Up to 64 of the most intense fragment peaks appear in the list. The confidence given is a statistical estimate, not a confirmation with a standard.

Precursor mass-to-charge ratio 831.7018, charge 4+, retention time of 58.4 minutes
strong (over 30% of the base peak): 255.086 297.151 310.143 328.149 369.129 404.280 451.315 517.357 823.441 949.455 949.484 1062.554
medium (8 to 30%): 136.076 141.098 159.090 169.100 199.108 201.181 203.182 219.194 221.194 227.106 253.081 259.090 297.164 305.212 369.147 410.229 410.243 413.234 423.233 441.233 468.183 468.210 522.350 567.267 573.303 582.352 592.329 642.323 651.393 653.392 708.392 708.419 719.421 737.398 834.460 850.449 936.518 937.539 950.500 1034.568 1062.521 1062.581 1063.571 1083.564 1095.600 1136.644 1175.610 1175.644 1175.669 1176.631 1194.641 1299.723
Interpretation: (itraq8)-VISDDDLIPETIPAQLYSIIDGEAK(itraq8)
How sure: almost certain
Modified residues: an iTRAQ 8-plex tag on the N-terminus and an iTRAQ 8-plex tag on K25
Monoisotopic mass: 3322.8009 Da
Mass error: -6.9 ppm
Backbone bonds with an ion: 15 of 24
Measured neutral mass: 3322.778 Da
Order taken from the database: S3-D4, P9-L16, S18-I19
Ions assigned: 136.076 = imm(Y), 305.212 = intact tag, 328.149 = PET internal, 404.280 = b1, 441.233 = IPET internal, 451.315 = y1, 517.357 = b2, 522.350 = y2, 573.303 = PAQLY internal, 651.393 = y3, 708.419 = y4, 719.421 = b4, 823.441 = y5, 834.460 = b5, 936.518 = y6, 949.484 = b6, 1034.568 = a7, 1062.554 = b7, 1136.644 = y8, 1175.644 = b8, 1299.723 = y9

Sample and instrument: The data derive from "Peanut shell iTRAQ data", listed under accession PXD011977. Organism of origin: Arachis hypogaea. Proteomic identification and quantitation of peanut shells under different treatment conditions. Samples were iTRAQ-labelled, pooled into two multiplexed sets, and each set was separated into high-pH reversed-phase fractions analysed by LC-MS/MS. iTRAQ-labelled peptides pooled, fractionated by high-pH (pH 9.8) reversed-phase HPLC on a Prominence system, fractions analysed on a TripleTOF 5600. The sample: run type: fraction series; material: shell; extract: high-pH reversed-phase peptide fraction; itraq channels: mixed treatment conditions. The digest was prepared with trypsin. These spectra were measured on TripleTOF 5600.